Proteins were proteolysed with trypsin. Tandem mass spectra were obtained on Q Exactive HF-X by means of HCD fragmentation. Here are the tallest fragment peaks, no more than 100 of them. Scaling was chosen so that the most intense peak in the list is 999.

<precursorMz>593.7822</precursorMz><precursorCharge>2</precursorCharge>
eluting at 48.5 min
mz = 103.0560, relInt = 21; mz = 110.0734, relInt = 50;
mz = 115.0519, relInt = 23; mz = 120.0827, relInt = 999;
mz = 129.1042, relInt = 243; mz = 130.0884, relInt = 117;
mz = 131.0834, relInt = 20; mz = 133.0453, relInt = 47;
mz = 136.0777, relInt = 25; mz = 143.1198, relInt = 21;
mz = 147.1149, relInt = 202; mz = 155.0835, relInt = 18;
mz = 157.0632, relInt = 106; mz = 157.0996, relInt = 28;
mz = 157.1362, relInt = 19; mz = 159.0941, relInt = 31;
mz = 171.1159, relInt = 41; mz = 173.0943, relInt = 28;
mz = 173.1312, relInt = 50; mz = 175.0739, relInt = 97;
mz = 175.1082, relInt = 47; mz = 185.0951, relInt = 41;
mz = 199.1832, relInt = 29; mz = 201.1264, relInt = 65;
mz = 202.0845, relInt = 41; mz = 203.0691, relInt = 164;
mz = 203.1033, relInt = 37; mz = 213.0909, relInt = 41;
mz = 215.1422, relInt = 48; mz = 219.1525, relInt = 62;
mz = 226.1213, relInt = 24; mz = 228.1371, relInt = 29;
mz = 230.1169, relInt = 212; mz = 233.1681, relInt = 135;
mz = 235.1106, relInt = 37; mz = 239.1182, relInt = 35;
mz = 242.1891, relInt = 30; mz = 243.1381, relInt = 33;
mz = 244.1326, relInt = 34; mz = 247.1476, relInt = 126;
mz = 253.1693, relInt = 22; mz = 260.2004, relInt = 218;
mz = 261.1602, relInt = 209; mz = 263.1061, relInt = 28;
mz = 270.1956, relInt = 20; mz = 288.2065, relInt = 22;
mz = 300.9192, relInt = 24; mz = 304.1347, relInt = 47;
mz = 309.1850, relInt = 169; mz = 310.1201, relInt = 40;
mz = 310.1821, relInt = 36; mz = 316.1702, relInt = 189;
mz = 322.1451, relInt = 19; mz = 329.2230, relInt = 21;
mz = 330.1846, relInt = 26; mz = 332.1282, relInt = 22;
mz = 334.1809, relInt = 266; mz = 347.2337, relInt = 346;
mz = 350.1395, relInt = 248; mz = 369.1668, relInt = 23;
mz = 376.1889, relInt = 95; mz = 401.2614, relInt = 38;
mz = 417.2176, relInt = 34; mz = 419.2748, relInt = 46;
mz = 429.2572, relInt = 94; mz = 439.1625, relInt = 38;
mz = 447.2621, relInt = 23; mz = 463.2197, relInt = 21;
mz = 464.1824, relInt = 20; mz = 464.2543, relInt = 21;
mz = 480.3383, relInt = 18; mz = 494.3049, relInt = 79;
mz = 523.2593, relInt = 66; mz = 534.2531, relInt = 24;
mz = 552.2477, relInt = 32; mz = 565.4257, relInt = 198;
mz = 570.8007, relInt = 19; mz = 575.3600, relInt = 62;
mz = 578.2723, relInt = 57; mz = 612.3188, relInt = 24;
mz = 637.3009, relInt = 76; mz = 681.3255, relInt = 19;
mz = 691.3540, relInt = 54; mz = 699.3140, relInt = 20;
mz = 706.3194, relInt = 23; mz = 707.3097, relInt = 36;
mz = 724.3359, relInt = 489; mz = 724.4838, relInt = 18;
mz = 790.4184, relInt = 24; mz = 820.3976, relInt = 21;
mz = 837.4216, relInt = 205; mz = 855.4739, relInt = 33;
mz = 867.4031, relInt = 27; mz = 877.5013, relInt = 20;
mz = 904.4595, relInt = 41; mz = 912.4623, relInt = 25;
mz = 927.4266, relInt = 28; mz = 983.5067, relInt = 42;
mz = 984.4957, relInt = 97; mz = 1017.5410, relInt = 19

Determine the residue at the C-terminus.
Residue: lysine (K).

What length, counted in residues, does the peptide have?
10 amino acid residues.

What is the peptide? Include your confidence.
SDFLSNFDNK
Match probability: 99%

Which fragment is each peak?
147.1149 (y_1); 261.1602 (y_2); 376.1889 (y_3); 523.2593 (y_4); 637.3009 (y_5); 724.3359 (y_6); 837.4216 (y_7); 984.4957 (y_8); 203.0691 (b_2); 350.1395 (b_3); 463.2197 (b_4); 129.1042 (y_1-H2O); 130.0884 (y_1-NH3); 244.1326 (y_2-NH3); 706.3194 (y_6-H2O); 707.3097 (y_6-NH3); 820.3976 (y_7-NH3); 332.1282 (b_3-H2O); 175.0739 (a_2); 322.1451 (a_3); 173.1312 (internal-LS-CO); 201.1264 (internal-LS); 202.0845 (internal-SN); 235.1106 (internal-DF-CO); 263.1061 (internal-DF); 464.1824 (internal-SNFD); 120.0827 (immonium F)

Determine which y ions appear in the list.
y1, y2, y3, y4, y5, y6, y7 and y8.

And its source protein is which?
PASTA domain-containing protein (CNY62_05020, A0A291BXH5, Brochothrix thermosphacta), residues 15 to 24 (other genes whose proteins hold it: 1).

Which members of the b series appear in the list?
b2, b3 and b4.

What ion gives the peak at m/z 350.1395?
That peak, m/z 350.1395, is b_3: the first 3 residues (SDF), charge 1+.